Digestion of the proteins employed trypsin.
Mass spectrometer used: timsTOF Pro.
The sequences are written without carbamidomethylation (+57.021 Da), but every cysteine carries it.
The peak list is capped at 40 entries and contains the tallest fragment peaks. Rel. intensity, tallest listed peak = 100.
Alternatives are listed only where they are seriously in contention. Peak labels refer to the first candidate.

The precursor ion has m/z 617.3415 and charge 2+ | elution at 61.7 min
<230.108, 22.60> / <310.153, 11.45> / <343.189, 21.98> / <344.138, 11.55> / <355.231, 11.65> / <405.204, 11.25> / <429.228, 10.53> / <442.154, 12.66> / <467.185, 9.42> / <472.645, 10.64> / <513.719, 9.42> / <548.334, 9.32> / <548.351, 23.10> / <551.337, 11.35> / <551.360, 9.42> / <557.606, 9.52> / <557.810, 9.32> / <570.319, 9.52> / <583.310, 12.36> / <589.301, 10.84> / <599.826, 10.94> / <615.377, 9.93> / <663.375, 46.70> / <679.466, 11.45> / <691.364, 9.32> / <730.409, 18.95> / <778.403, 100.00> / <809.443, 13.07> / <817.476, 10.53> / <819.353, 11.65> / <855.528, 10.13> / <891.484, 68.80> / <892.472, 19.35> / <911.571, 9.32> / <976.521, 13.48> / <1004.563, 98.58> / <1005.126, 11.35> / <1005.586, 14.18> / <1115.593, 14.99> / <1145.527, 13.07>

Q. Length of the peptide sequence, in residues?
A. 10 amino acid residues.

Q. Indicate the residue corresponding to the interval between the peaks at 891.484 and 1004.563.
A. gap=113.079; residue=leucine or isoleucine (L/I); residue mass=113.084

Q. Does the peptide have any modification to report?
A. No, there is none to report.

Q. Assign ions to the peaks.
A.
ion	m/z
y4	548.351
y5	663.375
y6	778.403
y7	891.484
y8	1004.563
b2	230.108
y9-NH3	1115.593
y9-H2O^2	557.810
int(QLL)	355.231

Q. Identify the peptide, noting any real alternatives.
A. TQLLDDIFIR - very strong

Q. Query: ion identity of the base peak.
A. The signal at m/z 778.403 is annotated y6: the last 6 residues (DDIFIR), charge 1+.

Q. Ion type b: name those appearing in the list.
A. b2.

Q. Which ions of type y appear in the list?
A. y4, y5, y6, y7 and y8.